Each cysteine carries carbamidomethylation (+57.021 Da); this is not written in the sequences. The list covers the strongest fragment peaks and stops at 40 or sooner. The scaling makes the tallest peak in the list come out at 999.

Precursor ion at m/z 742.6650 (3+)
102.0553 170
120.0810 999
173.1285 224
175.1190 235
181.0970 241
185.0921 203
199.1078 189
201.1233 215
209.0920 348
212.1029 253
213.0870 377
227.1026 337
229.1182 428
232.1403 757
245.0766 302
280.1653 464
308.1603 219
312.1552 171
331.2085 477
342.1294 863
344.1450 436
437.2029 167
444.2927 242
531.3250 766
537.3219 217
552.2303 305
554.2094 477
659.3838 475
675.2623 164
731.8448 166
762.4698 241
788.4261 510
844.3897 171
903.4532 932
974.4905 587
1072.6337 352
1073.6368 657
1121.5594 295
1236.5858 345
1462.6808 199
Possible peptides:
- [-17.0265]-QPVEDPDPEDFADEQSLVGR	99%
Precursor mass error: -1.3 ppm | Bond coverage: 16 of 19 | Protein: Vacuolar protein sorting-associated protein 35 (VPS35, Q96QK1) | Position in protein: 474-493 | Measured neutral mass: 2224.973 Da | Order taken from the database: Q1-P2, P6-D7, P8-E9
Fragment ions:
- 102.06: imm. E
- 120.08: imm. F
- 173.13: int. SL-CO
- 175.12: y1
- 181.10: a2
- 185.09: int. DP-CO
- 199.11: int. PE-CO
- 201.12: int. SL
- 209.09: b2
- 213.09: int. DP
- 227.10: int. PE
- 229.12: int. VE
- 232.14: y2
- 245.08: int. ED
- 280.17: a3
- 308.16: b3
- 331.21: y3
- 342.13: int. EDP
- 344.15: int. VED
- 437.20: b4
- 444.29: y4
- 531.33: y5
- 552.23: b5
- 554.21: int. PDPED
- 659.38: y6
- 675.26: int. PEDFAD
- 731.84: y13(2+)
- 788.43: y7
- 903.45: y8
- 974.49: y9
- 1121.56: y10
- 1236.59: y11
- 1462.68: y13

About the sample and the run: organism=Homo sapiens. Conditions of this sample: material: T lymphocyte nuclei; silac mix: resting vs IL-2 stimulated 5 min. Fragmentation technique: HCD.